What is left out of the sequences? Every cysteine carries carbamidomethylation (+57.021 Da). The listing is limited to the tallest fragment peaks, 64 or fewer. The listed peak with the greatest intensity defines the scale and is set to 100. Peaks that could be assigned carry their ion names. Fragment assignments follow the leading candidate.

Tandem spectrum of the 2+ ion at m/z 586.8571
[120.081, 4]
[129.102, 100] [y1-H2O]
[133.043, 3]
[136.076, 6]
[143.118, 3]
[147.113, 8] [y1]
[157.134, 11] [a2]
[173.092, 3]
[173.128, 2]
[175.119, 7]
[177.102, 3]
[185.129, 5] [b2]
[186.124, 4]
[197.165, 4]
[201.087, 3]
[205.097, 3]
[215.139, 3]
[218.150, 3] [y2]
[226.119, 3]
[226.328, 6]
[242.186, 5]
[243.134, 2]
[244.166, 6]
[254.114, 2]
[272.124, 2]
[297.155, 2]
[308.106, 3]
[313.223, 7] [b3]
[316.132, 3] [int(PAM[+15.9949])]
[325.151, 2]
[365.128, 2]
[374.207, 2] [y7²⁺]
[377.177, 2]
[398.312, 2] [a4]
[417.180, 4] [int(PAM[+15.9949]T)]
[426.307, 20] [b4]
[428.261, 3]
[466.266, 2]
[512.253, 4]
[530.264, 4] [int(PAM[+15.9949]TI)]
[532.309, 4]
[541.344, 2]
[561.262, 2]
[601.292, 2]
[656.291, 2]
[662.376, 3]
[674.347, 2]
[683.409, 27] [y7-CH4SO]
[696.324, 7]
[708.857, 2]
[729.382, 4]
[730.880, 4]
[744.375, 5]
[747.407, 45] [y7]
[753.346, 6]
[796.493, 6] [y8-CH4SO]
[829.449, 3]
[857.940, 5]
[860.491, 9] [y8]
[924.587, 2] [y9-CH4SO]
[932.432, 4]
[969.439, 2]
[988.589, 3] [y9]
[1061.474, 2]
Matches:
- ALKIPAM[+15.9949]TIAK [99%]
Precursor mass error: -0.2 ppm
Intensity explained: 63%
Neutral mass: 1171.700 Da
Stretches of unproven order: A1-L2, P5-I9

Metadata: Sample origin: Rattus norvegicus. Digestion protease: trypsin. Acquisition was done on Orbitrap Exploris 480.